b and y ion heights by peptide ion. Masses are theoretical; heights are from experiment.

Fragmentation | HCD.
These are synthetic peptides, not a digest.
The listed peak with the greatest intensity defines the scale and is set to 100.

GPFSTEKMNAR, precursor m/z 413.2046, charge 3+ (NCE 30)
155.081 58 b2
175.119 26 y1
246.156 7 y2
302.150 3 b3
310.171 15 y5 2+
360.199 28 y3
374.692 6 y6 2+
425.216 32 y7 2+
468.732 100 y8 2+
491.239 73 y4
542.266 79 y9 2+
619.334 53 y5
748.377 35 y6
849.425 22 y7
936.457 10 y8

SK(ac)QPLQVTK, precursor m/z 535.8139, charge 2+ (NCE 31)
147.113 5 y1
248.160 8 y2
258.145 70 b2
347.229 9 y3
386.203 20 b3
475.287 8 y4
492.298 3 y8 2+
588.372 5 y5
685.424 100 y6
724.399 1 b6
813.483 21 y7

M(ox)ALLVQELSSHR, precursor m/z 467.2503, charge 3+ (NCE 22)
175.119 4 y1
219.080 33 b2
243.625 8 y4 2+
300.167 15 y5 2+
312.178 4 y2
332.164 25 b3
364.688 6 y6 2+
399.210 15 y3
428.717 25 y7 2+
445.248 17 b4
478.251 54 y8 2+
486.242 79 y4
534.793 88 y9 2+
544.316 19 b5
591.336 100 y10 2+
599.326 29 y5
626.854 40 y11 2+
672.375 8 b6
728.369 25 y6
801.417 19 b7
856.427 8 y7

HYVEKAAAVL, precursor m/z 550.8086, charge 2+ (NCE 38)
132.102 33 y1
231.170 19 y2
301.130 100 b2
364.690 40 b6 2+
400.198 74 b3
435.727 26 b8 2+
529.241 29 b4
657.336 20 b5
728.373 26 b6
799.410 17 b7
870.447 16 b8

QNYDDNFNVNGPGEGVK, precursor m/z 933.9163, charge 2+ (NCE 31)
147.113 15 y1
243.109 36 b2
246.181 2 y2
303.203 36 y3
406.172 11 b3
432.245 7 y4
489.267 5 y5
521.199 4 b4
586.320 42 y6
636.226 5 b5
643.341 79 y7
750.269 2 b6
757.384 100 y8
856.452 43 y9
897.337 2 b7
970.495 70 y10
1011.380 2 b8
1117.564 39 y11
1231.607 27 y12
1346.634 20 y13
1461.661 26 y14
1624.724 14 y15

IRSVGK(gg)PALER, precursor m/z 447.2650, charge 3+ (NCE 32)
175.119 10 y1
270.192 2 b2
293.171 23 y5 2+
304.162 4 y2
357.224 2 b3
378.230 5 b6 2+
414.240 1 y6 2+
417.246 14 y3
456.293 4 b4
488.283 22 y4
513.314 13 b5
585.336 100 y5
755.452 10 b6

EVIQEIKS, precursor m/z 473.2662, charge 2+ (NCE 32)
106.050 10 y1
229.118 49 b2
234.145 100 y2
347.229 37 y3
359.211 11 y6 2+
470.261 7 b4
476.271 49 y4
599.304 5 b5
604.330 79 y5
717.414 83 y6
816.483 10 y7

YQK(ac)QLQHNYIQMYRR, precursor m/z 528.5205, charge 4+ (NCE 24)
292.129 12 b2
427.549 3 y9 3+
462.235 3 b3
507.930 6 y11 3+
515.269 3 y7 2+
550.616 7 y12 3+
572.290 6 y8 2+
590.293 2 b4
607.318 100 y13 3+
640.819 12 y9 2+
650.004 16 y14 3+
704.849 4 y10 2+
761.391 6 y11 2+
825.420 2 y12 2+